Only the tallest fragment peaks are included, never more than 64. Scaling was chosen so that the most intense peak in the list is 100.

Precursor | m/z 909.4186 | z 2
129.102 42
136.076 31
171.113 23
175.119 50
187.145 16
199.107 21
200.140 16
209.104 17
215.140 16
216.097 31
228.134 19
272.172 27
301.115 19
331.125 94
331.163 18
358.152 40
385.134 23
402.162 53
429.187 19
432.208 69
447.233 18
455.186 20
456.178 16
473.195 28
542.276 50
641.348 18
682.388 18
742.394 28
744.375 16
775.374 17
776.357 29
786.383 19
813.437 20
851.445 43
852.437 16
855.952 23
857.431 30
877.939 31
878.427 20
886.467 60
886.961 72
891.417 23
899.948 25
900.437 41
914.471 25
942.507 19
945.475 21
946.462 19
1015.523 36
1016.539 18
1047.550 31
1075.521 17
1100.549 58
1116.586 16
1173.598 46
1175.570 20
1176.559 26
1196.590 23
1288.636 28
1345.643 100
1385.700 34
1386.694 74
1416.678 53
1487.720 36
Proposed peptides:
1) TNDAAGDGTTTATVLAHAM, 99%
PTMs: none
Formula: C73H120N22O30S
Theoretical neutral mass: 1816.8261 Da
Precursor error: -1.9 ppm
Observed mass: 1816.823 Da
Peptide ends: one end was not made by the enzyme
Stretches of unproven order: T1-N2, H17-M19
Marked peaks: 209.104 int AH, 216.097 b2, 301.115 int NDA, 331.125 b3, 358.152 y3, 385.134 b4-NH3, 402.162 b4, 429.187 y4, 455.186 b5-H2O, 456.178 b5-NH3, 473.195 b5, 542.276 y5, 641.348 y6, 742.394 y7, 744.375 y16++, 813.437 y8, 914.471 y9, 1015.523 y10, 1016.539 y10 iso1, 1116.586 y11, 1173.598 y12, 1288.636 y13, 1345.643 y14, 1416.678 y15, 1487.720 y16

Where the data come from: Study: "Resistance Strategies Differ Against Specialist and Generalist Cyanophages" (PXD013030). Conditions of this sample: organism: Synechococcus; treatment: cyanophage infection. The proteins were cleaved with trypsin. Fragmentation by HCD; spectra measured on Q Exactive.